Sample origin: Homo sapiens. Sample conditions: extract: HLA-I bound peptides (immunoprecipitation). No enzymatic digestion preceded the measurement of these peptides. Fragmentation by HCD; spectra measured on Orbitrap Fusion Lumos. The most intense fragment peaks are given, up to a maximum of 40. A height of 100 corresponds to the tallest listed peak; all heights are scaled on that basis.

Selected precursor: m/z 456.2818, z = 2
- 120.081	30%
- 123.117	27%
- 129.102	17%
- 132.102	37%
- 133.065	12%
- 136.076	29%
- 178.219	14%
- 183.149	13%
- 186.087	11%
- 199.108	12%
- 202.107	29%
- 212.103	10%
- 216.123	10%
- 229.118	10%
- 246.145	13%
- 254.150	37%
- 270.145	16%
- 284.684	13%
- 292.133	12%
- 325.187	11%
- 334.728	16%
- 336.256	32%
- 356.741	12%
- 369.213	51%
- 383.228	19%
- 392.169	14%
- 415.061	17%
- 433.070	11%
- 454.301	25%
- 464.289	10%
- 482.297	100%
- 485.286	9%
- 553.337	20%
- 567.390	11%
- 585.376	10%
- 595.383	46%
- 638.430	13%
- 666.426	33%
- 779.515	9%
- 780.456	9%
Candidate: PTAVIANLL [0.75]; or LPTAVIANL [0.15]
Measured neutral mass: 910.549 Da
Annotated peaks, taking the likeliest candidate:
y1 132.102
b2 199.108
b3 270.145
b4 369.213
b5 482.297
b6 553.337
b8 780.456
b5-18 464.289
a5 454.301